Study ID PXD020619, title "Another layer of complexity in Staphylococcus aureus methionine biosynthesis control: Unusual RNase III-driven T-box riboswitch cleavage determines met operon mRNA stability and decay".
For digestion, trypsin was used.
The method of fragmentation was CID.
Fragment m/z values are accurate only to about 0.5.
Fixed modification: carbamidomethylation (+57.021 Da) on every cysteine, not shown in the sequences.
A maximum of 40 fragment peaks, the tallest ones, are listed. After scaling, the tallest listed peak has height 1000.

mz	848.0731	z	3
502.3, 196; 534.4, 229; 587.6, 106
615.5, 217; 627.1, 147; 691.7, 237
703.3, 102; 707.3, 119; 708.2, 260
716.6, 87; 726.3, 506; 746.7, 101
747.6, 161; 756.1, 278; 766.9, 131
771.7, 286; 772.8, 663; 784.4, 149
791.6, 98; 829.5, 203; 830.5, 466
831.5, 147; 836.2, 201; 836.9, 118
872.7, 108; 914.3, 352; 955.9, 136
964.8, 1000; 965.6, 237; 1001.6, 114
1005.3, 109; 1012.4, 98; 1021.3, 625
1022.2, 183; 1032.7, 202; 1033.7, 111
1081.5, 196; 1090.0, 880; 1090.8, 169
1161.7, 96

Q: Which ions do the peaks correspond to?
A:
- y5, 534.4
- y10, 1032.7
- y11, 1161.7
- y13^2, 703.3
- y14^2, 771.7
- y15^2, 836.2
- y17^2, 914.3
- y18^2, 964.8
- y19^2, 1021.3
- y20^2, 1090.0
- y21^3, 772.8
- b5, 502.3
- b6, 615.5
- b7, 716.6
- b9, 872.7
- b10, 1001.6
- b12^2, 627.1
- b13^2, 691.7
- b14^2, 756.1
- b19^2, 1005.3
- y8-H2O or y23^3, 829.5
- y10+i, 1033.7

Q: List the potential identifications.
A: GGIHHITGVEHNEEGKPSESASNR (confidence 0.99)

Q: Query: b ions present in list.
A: b5, b6, b7, b9, b10, b12, b13, b14 and b19.

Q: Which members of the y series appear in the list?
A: y5, y10, y11, y13, y14, y15, y17, y18, y19, y20 and y21.

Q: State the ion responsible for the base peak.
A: m/z 964.8 is due to y18^2, that is, the last 18 residues (TGVEHNEEGKPSESASNR), charge 2+.